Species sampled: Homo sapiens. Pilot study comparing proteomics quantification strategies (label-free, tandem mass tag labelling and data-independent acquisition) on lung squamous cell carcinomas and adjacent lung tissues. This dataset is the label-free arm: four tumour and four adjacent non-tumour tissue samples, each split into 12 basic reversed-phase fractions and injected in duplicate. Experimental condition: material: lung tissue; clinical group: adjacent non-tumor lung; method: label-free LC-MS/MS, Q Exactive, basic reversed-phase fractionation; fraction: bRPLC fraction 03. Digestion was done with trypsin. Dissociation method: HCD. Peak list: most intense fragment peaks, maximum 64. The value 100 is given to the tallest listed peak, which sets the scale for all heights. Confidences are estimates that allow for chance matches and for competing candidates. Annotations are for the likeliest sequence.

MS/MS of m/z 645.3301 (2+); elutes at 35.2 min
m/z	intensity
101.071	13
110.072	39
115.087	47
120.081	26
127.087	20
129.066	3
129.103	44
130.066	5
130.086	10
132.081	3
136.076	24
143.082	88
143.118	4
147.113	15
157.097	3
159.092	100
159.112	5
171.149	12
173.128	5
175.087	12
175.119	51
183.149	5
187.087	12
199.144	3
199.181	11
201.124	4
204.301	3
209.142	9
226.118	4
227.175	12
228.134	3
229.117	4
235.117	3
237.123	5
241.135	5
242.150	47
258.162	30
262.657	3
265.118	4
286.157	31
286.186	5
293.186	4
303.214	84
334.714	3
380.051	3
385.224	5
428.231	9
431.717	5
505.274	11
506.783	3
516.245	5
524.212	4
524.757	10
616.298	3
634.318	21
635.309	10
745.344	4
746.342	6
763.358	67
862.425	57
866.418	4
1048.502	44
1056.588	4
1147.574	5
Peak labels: 175.119 (y1), 303.214 (y2), 505.274 (y4), 634.318 (y5), 763.358 (y6), 862.425 (y7), 431.717 (y7^2), 1048.502 (y8), 524.757 (y8^2), 1147.574 (y9), 143.082 (b1), 242.150 (b2), 428.231 (b3), 286.186 (y2-NH3), 745.344 (y6-H2O), 516.245 (y8-NH3^2), 115.087 (a1), 201.124 (int(VE-CO)), 229.117 (int(VE)), 258.162 (int(VW-CO)), 286.157 (int(VW)), 385.224 (int(VWV)), 159.092 (immonium W)
Interpretation: (carb)-VVWVEESDKR (firm, 99%)
Modified residues: carbamylation on the N-terminus
Chemical formula: C56H88N16O19
Share of listed intensity explained: 67%
Bonds covered: 8 of 9
Protein match: ATP-dependent RNA helicase DDX3X (DDX3X, O00571)
Position in protein: 419-428
Species: Homo sapiens
Neutral mass: 1288.646 Da
Residues the ladder does not order: S7-D8